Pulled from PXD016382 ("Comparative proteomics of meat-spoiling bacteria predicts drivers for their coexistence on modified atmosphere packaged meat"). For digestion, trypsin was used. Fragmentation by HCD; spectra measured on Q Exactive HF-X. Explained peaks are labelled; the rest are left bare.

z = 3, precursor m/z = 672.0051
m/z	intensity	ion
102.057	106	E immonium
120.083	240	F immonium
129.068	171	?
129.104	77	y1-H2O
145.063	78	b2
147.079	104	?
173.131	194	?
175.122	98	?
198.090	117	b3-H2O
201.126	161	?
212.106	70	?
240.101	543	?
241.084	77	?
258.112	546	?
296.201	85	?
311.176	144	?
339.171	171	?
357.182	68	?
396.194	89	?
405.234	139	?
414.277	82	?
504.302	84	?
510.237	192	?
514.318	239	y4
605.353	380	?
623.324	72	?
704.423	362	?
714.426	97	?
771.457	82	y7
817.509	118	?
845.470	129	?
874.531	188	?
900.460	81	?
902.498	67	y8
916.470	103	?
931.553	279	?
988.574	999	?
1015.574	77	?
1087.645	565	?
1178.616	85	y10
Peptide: GSAGSEFTVFEMSGIPNRK - probable
Elemental formula: C87H136N24O29S
Share of listed intensity explained: 14%
Precursor neutral mass: 2012.993 Da
Order not fixed by the main ion series: G1-S2, A3-V9, F10-E11, S13-I15, P16-K19
Probably mixed in: EQVGGGLVTVMVR, charge 2, m/z 672.88; its peaks: y1 175.12, b2 258.11, b3 357.18, y3 405.23, y4 504.30, y5 605.35, y6 704.42, y7 817.51, y8 874.53, y9 931.55, y10 988.57, y11 1087.65